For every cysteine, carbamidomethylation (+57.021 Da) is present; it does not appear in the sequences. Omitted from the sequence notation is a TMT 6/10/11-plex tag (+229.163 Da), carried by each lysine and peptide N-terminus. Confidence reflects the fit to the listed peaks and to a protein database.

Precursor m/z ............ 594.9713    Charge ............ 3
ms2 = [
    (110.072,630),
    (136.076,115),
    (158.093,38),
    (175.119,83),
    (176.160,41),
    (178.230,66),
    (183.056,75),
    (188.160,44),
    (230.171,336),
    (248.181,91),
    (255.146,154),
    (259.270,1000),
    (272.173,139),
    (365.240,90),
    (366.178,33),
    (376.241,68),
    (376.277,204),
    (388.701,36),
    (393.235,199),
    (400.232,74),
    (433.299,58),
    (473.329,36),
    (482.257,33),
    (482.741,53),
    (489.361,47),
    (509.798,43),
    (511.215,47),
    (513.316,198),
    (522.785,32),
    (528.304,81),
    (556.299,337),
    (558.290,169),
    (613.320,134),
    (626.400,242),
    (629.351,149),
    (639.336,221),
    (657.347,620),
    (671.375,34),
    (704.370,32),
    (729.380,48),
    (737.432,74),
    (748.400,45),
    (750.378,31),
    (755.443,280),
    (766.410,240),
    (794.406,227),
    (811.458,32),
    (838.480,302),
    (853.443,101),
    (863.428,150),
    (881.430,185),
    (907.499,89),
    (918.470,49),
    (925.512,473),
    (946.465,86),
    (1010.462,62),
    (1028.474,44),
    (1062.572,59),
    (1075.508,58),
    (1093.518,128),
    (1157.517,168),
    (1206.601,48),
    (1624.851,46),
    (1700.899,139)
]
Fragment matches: 175.119 -> y1, 272.173 -> y2, 400.232 -> y3, 513.316 -> y4, 626.400 -> y5, 755.443 -> y6, 393.235 -> b1, 556.299 -> b2, 657.347 -> b3, 794.406 -> b4, 1028.474 -> b6, 1157.517 -> b7, 158.093 -> y1-NH3, 255.146 -> y2-NH3, 737.432 -> y6-H2O, 838.480 -> y7-CH4SO, 925.512 -> y8-CH4SO, 1062.572 -> y9-CH4SO, 639.336 -> b3-H2O, 388.701 -> b4-H2O(2+), 863.428 -> b5-H2O, 1010.462 -> b6-H2O, 1093.518 -> b7-CH4SO, 1206.601 -> b8-CH4SO, 365.240 -> a1, 528.304 -> a2, 629.351 -> a3, 766.410 -> a4, 110.072 -> imm(H), 136.076 -> imm(Y), 230.171 -> cleaved tag
Interpretation: YYTHSM(ox)ELIQPR, 0.99
Mods: oxidation on M6
Chemical formula: C77[13C]4H124N19[15N]O23S
Share of listed intensity explained: 65%
Cleavages seen: 10 of 11
Residues whose order the peaks leave open: S5-M6

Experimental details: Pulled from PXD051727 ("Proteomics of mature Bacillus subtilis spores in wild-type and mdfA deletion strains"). organism=Bacillus subtilis PY79. Conditions of this sample: strain: PY79; material: mature spores; extract: high pH reversed-phase peptide fraction; fraction: 3. Proteins were cut into peptides with trypsin. Acquired on Orbitrap Fusion.